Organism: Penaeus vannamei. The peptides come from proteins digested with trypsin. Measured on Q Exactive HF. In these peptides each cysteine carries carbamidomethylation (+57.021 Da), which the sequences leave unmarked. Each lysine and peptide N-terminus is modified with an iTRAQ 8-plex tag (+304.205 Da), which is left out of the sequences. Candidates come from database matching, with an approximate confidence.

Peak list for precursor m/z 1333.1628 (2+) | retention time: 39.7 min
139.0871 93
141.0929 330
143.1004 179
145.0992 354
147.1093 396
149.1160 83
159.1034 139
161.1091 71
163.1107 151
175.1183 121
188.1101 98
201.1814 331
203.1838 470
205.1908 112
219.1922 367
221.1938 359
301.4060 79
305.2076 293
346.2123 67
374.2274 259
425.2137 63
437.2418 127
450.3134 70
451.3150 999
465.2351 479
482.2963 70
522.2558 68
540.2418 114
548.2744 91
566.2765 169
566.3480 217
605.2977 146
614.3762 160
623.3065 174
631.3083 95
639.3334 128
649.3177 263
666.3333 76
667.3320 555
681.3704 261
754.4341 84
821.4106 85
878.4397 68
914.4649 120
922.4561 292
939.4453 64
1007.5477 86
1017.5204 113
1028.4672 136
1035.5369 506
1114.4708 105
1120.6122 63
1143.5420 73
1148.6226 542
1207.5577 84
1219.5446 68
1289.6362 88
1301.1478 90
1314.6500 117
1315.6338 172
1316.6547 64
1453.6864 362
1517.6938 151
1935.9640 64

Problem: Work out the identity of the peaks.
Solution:
y1 +K: 451.3150
y2 +Y: 614.3762
y10: 1517.6938
b1 +C: 465.2351
b3 +TT: 667.3320
b5 +PG: 821.4106
b6 +T: 922.4561
b7 +L: 1035.5369
b8 +I: 1148.6226
y4-64: 754.4341
y5-64: 914.4649
y10-64: 1453.6864
b2-18: 548.2744
b3-18: 649.3177
b7-18: 1017.5204
a1: 437.2418
a3: 639.3334
a7: 1007.5477
int. PNVN: 425.2137
int. PGTLI: 482.2963
int. PNVND: 540.2418

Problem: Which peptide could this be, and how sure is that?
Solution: CTTPGTLIPNVNDCGM(+15.99)YK (0.99)